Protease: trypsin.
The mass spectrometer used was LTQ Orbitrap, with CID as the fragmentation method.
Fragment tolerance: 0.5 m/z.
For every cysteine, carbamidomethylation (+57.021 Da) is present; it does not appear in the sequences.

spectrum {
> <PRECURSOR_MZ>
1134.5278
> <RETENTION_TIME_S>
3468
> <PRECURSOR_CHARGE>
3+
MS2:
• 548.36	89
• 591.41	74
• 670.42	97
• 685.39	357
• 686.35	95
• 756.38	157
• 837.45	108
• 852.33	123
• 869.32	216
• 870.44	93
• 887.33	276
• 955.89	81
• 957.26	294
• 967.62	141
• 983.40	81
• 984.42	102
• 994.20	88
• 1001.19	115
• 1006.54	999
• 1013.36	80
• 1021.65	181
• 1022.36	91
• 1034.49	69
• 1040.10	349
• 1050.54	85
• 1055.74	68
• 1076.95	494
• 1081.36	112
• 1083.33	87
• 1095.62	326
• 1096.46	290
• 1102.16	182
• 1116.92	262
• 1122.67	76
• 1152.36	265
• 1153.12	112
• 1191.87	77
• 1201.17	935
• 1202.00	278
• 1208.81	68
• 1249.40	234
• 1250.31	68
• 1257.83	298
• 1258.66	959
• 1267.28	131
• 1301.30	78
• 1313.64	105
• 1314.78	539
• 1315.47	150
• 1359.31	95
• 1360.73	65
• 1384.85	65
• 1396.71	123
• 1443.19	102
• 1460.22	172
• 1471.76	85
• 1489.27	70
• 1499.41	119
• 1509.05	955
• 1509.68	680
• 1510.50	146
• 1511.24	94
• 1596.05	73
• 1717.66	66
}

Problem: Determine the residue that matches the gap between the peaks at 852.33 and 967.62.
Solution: That is a gap of 115.29, so it matches aspartate (D) (residue mass 115.03).

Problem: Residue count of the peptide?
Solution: A total of 29 residues.

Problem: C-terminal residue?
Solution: It is arginine (R).

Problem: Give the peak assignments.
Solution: 548.36 [y9²⁺], 670.42 [y11²⁺], 685.39 [y6], 686.35 [y6 iso1], 756.38 [b7-H2O], 852.33 [y7], 869.32 [y8-H3PO4 or b8-H2O], 887.33 [b8], 957.26 [y16²⁺], 967.62 [y8], 983.40 [b9-H2O], 984.42 [b9-NH3], 1006.54 [y25³⁺], 1021.65 [y17²⁺], 1040.10 [y26³⁺], 1095.62 [y9], 1102.16 [prec-H3PO4³⁺], 1152.36 [y20-H3PO4²⁺ or y19²⁺], 1201.17 [y20²⁺], 1314.78 [y22²⁺], 1359.31 [b23²⁺], 1360.73 [b12], 1460.22 [y24²⁺], 1509.05 [y25²⁺], 1511.24 [b26-H2O²⁺]

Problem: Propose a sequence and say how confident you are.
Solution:
  GVQTPQYLNPFDEPETFVMIKDS(ph)PPQSTR [almost certain]

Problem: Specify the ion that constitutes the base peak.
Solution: m/z: 1006.54 | Ion: y25³⁺ | Description: the last 25 residues (PQYLNPFDEPETFVMIKDSPPQSTR), charge 3+

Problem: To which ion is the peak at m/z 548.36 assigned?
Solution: The peak at m/z 548.36 is y9²⁺: the last 9 residues (KDSPPQSTR), charge 2+.

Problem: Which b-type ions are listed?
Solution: b8, b12 and b23.

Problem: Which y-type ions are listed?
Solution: y6, y7, y8, y9, y11, y16, y17, y20, y22, y24, y25 and y26.